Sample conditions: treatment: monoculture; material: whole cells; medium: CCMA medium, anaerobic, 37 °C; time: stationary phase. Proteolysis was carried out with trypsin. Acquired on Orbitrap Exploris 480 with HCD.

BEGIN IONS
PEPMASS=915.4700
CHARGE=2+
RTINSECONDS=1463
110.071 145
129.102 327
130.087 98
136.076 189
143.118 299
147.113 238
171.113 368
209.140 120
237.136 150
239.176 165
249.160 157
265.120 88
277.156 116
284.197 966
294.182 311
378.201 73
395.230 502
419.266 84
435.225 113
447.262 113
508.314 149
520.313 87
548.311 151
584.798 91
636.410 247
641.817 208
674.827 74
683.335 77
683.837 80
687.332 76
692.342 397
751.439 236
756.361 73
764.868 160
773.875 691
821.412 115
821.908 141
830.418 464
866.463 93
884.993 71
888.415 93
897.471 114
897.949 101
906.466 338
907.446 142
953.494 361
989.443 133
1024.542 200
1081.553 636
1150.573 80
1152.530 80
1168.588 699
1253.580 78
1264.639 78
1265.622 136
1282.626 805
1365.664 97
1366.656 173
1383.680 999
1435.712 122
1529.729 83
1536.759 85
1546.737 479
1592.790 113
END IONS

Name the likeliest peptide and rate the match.
1. GIIYTNSGASDDKITFK (prob. 0.99)

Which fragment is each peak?
129.102: y1-18, 130.087: y1-17, 136.076: Imm-Y, 143.118: a2, 147.113: y1, 171.113: b2, 265.120: internal YT, 277.156: y2-17, 284.197: b3, 294.182: y2, 378.201: y3-17, 395.230: y3, 419.266: a4, 447.262: b4, 508.314: y4, 520.313: a5, 548.311: b5, 584.798: y11(2+), 636.410: y5, 641.817: y12(2+), 683.335: y13-18(2+), 683.837: y13-18(2+) 13C, 692.342: y13(2+), 751.439: y6, 764.868: y14-18(2+), 773.875: y14(2+), 821.412: y15-18(2+), 821.908: y15-17(2+), 830.418: y15(2+), 866.463: y7, 906.466: precursor-18(2+), 953.494: y8, 1024.542: y9, 1081.553: y10, 1150.573: y11-18, 1168.588: y11, 1282.626: y12, 1365.664: y13-18, 1366.656: y13-17, 1383.680: y13, 1435.712: b14, 1529.729: y14-17, 1536.759: b15, 1546.737: y14

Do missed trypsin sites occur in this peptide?
1 found, after K13.

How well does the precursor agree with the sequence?
A theoretical m/z of 915.4676 puts the error at +2.6 ppm.

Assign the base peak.
m/z 1383.680: y13, the last 13 residues (TNSGASDDKITFK), charge 1+.